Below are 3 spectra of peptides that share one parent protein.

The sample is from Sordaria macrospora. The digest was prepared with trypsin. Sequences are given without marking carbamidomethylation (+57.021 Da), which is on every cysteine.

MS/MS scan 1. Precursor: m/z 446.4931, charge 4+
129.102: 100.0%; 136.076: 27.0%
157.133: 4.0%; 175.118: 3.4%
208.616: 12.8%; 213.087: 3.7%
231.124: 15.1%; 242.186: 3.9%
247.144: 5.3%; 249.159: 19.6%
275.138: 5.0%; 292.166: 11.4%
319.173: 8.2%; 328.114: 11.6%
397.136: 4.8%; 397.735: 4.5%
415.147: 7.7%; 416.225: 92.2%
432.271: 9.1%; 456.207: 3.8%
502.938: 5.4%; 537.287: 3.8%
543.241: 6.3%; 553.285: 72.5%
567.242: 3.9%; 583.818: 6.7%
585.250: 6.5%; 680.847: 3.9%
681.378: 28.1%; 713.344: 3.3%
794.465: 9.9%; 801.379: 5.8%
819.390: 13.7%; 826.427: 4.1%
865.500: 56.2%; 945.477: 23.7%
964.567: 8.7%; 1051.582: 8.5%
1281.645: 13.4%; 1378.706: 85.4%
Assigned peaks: 175.118 is y1 +R; 319.173 is y3 +SG; 416.225 is y4 +P; 208.616 is y4++; 553.285 is y5 +H; 681.378 is y6 +K; 794.465 is y7 +L; 397.735 is y7++; 865.500 is y8 +A; 964.567 is y9 +V; 583.818 is y11++ +DS; 1281.645 is y12 +D; 1378.706 is y13 +P; 502.938 is y14+++ +K; 819.390 is b7; 680.847 is y13-H2O++; 826.427 is y15-H2O++; 801.379 is b7-H2O; 249.159 is a2; 213.087 is int PD; 242.186 is int LK; 292.166 is int YK; 328.114 is int PDD; 415.147 is int PDDS; 456.207 is int KPDD; 585.250 is int PDDSVA; 136.076 is imm. Y
First choice: LYKPDDSVALKHPSGR (99%)

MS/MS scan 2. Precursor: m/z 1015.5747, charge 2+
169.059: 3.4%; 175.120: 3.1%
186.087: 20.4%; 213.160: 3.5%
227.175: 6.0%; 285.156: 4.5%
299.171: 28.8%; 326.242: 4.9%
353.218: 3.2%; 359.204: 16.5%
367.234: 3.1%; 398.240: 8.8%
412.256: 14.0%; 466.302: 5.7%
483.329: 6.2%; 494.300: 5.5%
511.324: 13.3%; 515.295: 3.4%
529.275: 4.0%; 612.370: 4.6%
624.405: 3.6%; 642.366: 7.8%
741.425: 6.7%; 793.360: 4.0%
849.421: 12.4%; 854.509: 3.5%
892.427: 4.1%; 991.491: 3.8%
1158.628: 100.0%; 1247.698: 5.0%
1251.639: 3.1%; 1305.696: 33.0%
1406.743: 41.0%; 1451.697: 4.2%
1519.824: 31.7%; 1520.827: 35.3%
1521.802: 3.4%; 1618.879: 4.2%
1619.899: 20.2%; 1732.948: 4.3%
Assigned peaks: 175.120 is y1 +R; 359.204 is y3 +PS; 515.295 is y5 +GV; 849.421 is y8 +GNY; 1158.628 is y11 +PLV; 1305.696 is y12 +F; 1406.743 is y13 +T; 1519.824 is y14 +I; 186.087 is b2 +GQ; 299.171 is b3 +I; 412.256 is b4 +L; 511.324 is b5 +V; 624.405 is b6 +I; 169.059 is b2-NH3; 494.300 is b5-NH3; 854.509 is b8-H2O; 483.329 is a5; 213.160 is int LV; 227.175 is int IL; 326.242 is int ILV; 367.234 is int PLVG; 1520.827 is y14 M+1
First choice: GQILVITFPLVGNYGVPSR (99%)

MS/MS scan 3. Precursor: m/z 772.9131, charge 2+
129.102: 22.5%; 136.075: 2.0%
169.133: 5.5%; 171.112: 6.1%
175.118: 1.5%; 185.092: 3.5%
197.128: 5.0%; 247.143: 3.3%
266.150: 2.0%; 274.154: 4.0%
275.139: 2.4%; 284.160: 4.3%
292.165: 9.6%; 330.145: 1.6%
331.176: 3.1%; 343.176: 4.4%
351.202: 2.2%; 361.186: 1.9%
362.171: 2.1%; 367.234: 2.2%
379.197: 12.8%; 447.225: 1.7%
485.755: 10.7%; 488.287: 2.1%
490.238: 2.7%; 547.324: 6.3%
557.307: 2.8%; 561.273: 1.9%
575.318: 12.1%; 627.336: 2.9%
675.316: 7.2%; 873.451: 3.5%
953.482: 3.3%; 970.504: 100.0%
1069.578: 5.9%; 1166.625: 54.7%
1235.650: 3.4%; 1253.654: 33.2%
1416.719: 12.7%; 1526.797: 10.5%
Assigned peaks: 175.118 is y1 +R; 490.238 is y5; 561.273 is y6 +A; 675.316 is y7 +N; 873.451 is y9 +VV; 970.504 is y10 +P; 485.755 is y10++; 1069.578 is y11 +V; 1166.625 is y12 +P; 1253.654 is y13 +S; 627.336 is y13++; 1416.719 is y14 +Y; 292.165 is b2 +KY; 379.197 is b3 +S; 575.318 is b5 +PV; 953.482 is y10-NH3; 1235.650 is y13-H2O; 274.154 is b2-H2O; 275.139 is b2-NH3; 361.186 is b3-H2O; 362.171 is b3-NH3; 557.307 is b5-H2O; 351.202 is a3; 547.324 is a5; 169.133 is int PV-CO; 185.092 is int SP; 197.128 is int PV; 266.150 is int SPV-H2O; 284.160 is int SPV; 447.225 is int YSPV; 136.075 is imm. Y
First choice: KYSPVPVVNAGNGSR (99%)

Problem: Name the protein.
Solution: Pyrimidine-specific carbamoyl phosphate synthase-aspartate carbamoyl transferase (SMACR_00930, A0A8S8ZWV7).